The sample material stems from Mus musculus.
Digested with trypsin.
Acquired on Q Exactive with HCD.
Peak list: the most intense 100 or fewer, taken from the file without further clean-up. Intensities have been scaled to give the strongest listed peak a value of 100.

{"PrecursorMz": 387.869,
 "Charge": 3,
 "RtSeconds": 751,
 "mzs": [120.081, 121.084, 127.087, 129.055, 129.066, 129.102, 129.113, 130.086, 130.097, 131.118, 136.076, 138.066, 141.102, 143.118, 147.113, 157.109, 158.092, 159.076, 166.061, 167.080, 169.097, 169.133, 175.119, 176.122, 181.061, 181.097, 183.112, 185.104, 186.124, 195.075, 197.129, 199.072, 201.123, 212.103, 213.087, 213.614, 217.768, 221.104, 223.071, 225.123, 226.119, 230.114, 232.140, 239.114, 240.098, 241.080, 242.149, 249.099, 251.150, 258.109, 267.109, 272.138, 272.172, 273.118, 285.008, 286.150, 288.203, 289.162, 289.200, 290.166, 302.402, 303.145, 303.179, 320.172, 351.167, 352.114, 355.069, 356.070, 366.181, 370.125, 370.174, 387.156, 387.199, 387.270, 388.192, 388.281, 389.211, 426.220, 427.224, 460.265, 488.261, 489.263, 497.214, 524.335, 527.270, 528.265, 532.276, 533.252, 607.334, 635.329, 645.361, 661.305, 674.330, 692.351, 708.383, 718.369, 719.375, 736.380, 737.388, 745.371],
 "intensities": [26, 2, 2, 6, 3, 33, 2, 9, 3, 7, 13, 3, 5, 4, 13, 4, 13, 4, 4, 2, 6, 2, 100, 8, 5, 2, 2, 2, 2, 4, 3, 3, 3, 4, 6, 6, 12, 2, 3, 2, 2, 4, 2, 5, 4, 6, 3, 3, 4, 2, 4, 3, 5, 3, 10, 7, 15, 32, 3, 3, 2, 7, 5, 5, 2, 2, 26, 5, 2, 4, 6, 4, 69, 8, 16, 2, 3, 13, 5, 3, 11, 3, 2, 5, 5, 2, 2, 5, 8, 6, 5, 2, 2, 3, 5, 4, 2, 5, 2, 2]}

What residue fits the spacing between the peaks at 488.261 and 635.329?
A residue mass of 147.068, that of phenylalanine (F), matches the observed gap of 147.068.

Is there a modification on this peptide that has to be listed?
No, none.

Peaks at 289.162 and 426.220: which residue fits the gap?
The interval measures 137.058 and matches histidine (H), residue mass 137.059.

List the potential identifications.
YRPAFTHGGR, probability 0.99

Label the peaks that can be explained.
120.08 is imm. F; 121.08 is imm. F+i; 129.11 is imm. R; 136.08 is imm. Y; 141.10 is PA-CO internal; 157.11 is y1-H2O; 158.09 is y1-NH3; 169.10 is PA internal; 175.12 is y1; 176.12 is y1+i; 213.61 is y4^2; 221.10 is TH-H2O internal; 232.14 is y2; 239.11 is TH internal; 272.14 is y3-NH3; 289.16 is y3; 290.17 is y3+i; 303.15 is b2-NH3; 320.17 is b2; 426.22 is y4; 427.22 is y4+i; 460.27 is a4; 488.26 is b4; 489.26 is b4+i; 527.27 is y5; 607.33 is a5; 635.33 is b5; 674.33 is y6; 708.38 is a6; 718.37 is b6-H2O; 719.38 is b6-H2O+i; 736.38 is b6; 737.39 is b6+i; 745.37 is y7

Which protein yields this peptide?
Aly/REF export factor family member 5 (Alyreffm5, B2RY52), residues 39 to 48 (other genes whose proteins hold it: 3).